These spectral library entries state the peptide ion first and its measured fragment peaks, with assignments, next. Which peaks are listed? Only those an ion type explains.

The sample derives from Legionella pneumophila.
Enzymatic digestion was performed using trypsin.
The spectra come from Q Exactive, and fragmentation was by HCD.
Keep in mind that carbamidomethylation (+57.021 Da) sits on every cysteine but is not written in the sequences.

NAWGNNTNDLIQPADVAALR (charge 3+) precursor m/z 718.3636
peak 101.071 14 [imm(Q)]
peak 141.102 5 [internal PA-CO]
peak 158.093 11 [a2]
peak 159.092 16 [imm(W)]
peak 169.097 7 [internal PA]
peak 175.119 8 [y1]
peak 186.088 9 [b2]
peak 199.181 4 [internal LI-CO]
peak 201.124 7 [internal DL-CO]
peak 227.176 3 [internal LI]
peak 229.118 3 [internal DL]
peak 242.150 11 [internal IQ]
peak 284.124 7 [internal PAD]
peak 288.203 3 [y2]
peak 359.240 5 [y3]
peak 372.167 9 [b3]
peak 383.193 3 [internal PADV]
peak 406.735 13 [y8++]
peak 410.240 3 [internal IQPA]
peak 430.277 14 [y4]
peak 461.760 11 [y9-H2O++]
peak 529.346 21 [y5]
peak 644.373 12 [y6]
peak 715.411 11 [y7]
peak 812.463 100 [y8]
peak 922.511 5 [y9-H2O]
peak 923.494 15 [y9-NH3]
peak 940.522 23 [y9]
peak 970.367 4 [b9-NH3]
peak 987.393 18 [b9]
peak 1053.606 6 [y10]
peak 1083.449 7 [b10-NH3]
peak 1100.478 6 [b10]
Reliability: very strong, 99%

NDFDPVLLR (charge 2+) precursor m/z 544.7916
peak 120.081 32 [imm(F)]
peak 158.093 3 [y1-NH3]
peak 169.134 4 [internal PV-CO]
peak 175.119 13 [y1]
peak 185.165 4 [internal VL-CO]
peak 197.129 4 [internal PV]
peak 202.082 18 [a2]
peak 212.067 3 [b2-H2O]
peak 213.050 4 [b2-NH3]
peak 213.160 3 [internal VL]
peak 230.077 31 [b2]
peak 235.108 7 [internal DF-CO]
peak 263.103 4 [internal DF]
peak 288.203 4 [y2]
peak 299.208 4 [y5++]
peak 310.212 3 [internal PVL]
peak 360.119 7 [b3-NH3]
peak 377.145 8 [b3]
peak 401.287 8 [y3]
peak 500.355 3 [y4]
peak 580.382 2 [y5-NH3]
peak 597.409 100 [y5]
peak 712.436 19 [y6]
peak 859.503 16 [y7]
Reliability: very strong, 99%